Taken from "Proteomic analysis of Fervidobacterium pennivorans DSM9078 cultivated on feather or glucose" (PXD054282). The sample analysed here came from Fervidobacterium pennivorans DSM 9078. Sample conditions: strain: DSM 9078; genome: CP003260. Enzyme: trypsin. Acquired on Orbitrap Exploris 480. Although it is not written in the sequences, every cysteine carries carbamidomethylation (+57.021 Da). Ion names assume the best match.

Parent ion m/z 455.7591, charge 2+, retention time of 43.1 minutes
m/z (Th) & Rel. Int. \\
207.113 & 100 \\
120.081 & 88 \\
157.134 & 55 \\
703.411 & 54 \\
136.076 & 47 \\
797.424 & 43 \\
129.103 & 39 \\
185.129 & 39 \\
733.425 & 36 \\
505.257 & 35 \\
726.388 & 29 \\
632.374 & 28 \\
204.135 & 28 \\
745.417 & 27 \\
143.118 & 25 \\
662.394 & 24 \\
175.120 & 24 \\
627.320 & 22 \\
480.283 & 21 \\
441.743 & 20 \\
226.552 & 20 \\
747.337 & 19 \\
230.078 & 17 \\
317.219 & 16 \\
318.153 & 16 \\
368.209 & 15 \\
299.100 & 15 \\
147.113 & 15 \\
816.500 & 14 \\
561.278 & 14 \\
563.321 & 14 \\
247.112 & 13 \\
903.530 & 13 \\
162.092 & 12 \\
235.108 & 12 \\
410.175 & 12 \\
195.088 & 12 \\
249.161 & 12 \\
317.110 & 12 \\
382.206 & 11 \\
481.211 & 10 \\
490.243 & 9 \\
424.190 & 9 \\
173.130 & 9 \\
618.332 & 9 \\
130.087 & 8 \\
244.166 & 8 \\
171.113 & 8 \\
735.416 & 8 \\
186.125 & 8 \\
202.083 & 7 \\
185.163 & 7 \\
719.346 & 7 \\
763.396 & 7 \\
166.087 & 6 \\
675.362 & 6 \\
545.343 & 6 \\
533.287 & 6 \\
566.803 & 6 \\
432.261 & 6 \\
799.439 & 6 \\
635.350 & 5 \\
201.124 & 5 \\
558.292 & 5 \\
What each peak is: {"129.103": "y(1)-H2O", "130.087": "y(1)-NH3", "136.076": "imm(Y)", "147.113": "y(1)", "157.134": "a(2)", "185.129": "b(2)", "186.125": "y(2)-H2O", "204.135": "y(2)", "317.219": "y(3)", "410.175": "internal-VM(ox)Y", "424.190": "internal-M(ox)YL", "480.283": "y(4)", "481.211": "internal-AVM(ox)Y", "563.321": "y(5)-CH4SO", "627.320": "y(5)", "662.394": "y(6)-CH4SO", "726.388": "y(6)", "733.425": "y(7)-CH4SO", "797.424": "y(7)"}
Best candidate: IAVM(ox)YLGK (75%); or LAVM(ox)YLGK (20%)
These differ only by I and L, which have the same mass.